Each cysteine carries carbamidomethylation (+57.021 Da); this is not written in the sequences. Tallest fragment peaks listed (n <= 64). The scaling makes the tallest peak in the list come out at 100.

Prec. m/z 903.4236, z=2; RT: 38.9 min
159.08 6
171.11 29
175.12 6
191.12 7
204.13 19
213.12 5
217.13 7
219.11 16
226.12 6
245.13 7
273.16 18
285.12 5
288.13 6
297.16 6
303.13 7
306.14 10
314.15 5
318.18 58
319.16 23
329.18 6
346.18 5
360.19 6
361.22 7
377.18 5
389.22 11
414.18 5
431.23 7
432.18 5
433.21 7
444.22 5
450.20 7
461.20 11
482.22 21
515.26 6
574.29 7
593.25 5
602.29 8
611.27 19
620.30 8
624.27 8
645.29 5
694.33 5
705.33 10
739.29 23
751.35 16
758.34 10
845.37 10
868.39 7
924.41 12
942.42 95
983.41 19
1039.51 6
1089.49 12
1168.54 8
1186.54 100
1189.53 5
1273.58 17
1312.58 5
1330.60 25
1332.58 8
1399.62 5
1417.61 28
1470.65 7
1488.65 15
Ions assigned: 1186.54 -> y10, 942.42 -> y8, 318.18 -> b3, 171.11 -> b2, 1417.61 -> y13, 1330.60 -> y12, 319.16 -> y3, 739.29 -> internal-PSFEYN(deam), 482.22 -> y4, 204.13 -> y2, 611.27 -> y5, 1273.58 -> y11, 219.11 -> internal-FA, 1488.65 -> y14, 924.41 -> y8-H2O, 1089.49 -> y9, 461.20 -> internal-PSFE, 389.22 -> b4, 705.33 -> internal-PFPSFE, 758.34 -> y6, 845.37 -> y7, 306.14 -> internal-FAS, 602.29 -> b7-H2O, 624.27 -> internal-PSFEY, 1168.54 -> y10-H2O, 620.30 -> b7, 245.13 -> internal-PF, 191.12 -> internal-FA-CO, 303.13 -> internal-ASGS, 217.13 -> internal-PF-CO, 1470.65 -> y14-H2O, 361.22 -> a4, 288.13 -> internal-FAS-H2O, 515.26 -> b6-H2O, 159.08 -> internal-AS, 1399.62 -> y13-H2O, 593.25 -> y5-H2O, 1312.58 -> y12-H2O
Proposed sequence: AVFASGSPFPSFEYN(deam)GK, very high
PTMs: deamidation on N15; Elemental formula: C85H116N18O26; Calculated mass: 1804.8308 Da; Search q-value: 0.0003; Precursor neutral mass: 1804.833 Da

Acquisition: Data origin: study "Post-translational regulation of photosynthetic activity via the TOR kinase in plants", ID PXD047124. The sample was taken from Nicotiana benthamiana. Recorded for this sample: material: leaf; treatment: biotin labelling; time: 30 min; extract: streptavidin enrichment of biotinylated proteins. Proteins were proteolysed with trypsin. Which instrument and fragmentation? Q Exactive and HCD.